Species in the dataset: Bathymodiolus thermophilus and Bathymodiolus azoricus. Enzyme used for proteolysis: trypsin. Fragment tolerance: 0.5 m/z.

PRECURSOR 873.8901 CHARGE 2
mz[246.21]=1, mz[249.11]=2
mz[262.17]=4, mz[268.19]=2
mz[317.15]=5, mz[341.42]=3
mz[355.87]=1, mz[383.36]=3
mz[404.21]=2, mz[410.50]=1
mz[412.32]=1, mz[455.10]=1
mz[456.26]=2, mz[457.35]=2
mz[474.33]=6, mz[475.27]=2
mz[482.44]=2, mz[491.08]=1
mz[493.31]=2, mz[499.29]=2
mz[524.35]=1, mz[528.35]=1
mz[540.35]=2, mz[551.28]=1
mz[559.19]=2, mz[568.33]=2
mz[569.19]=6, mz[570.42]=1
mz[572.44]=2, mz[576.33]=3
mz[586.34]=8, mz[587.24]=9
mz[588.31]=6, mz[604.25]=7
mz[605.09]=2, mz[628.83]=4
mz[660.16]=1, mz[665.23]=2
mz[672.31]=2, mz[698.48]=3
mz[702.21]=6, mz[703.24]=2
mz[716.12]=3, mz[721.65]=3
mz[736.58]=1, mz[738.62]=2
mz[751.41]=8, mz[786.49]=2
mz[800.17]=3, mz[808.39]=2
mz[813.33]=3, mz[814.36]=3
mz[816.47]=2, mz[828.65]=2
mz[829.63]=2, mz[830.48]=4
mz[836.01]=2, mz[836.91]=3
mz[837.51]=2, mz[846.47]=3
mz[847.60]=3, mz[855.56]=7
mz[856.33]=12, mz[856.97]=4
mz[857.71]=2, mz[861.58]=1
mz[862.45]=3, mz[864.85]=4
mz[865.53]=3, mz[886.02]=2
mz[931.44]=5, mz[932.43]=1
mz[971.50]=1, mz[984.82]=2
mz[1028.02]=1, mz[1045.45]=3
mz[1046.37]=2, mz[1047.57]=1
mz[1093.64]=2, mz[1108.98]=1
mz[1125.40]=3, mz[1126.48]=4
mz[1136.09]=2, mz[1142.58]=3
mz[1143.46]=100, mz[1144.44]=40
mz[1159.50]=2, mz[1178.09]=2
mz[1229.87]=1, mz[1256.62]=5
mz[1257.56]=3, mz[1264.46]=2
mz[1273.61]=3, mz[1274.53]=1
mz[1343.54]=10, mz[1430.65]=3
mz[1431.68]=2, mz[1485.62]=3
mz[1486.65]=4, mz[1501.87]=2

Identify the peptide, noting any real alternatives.
1. MNASSLPDTQNNPDSR [99%]

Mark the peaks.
{"y2+": 262.17, "y5+": 588.31, "y6+": 702.21, "y7+": 830.48, "y8+": 931.44, "y10+": 1143.46, "y11++": 628.83, "y12+": 1343.54, "y13+": 1430.65, "y14++": 751.41, "b3+": 317.15, "b6+": 604.25, "b10+": 1045.45, "b12+": 1273.61, "b14+": 1485.62, "y4-H2O+": 456.26, "y7-NH3+": 813.33, "y10-NH3+": 1126.48, "b6-H2O+": 586.34, "b6-NH3+": 587.24, "b11-NH3+": 1142.58, "a6+": 576.33, "b6+ iso1": 605.09, "y6+ iso1": 703.24, "y8+ iso1": 932.43, "y10+ iso1": 1144.44, "b12+ iso1": 1274.53, "y13+ iso1": 1431.68}

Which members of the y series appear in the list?
y2, y5, y6, y7, y8, y10, y11, y12, y13 and y14.

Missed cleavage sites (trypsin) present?
None present.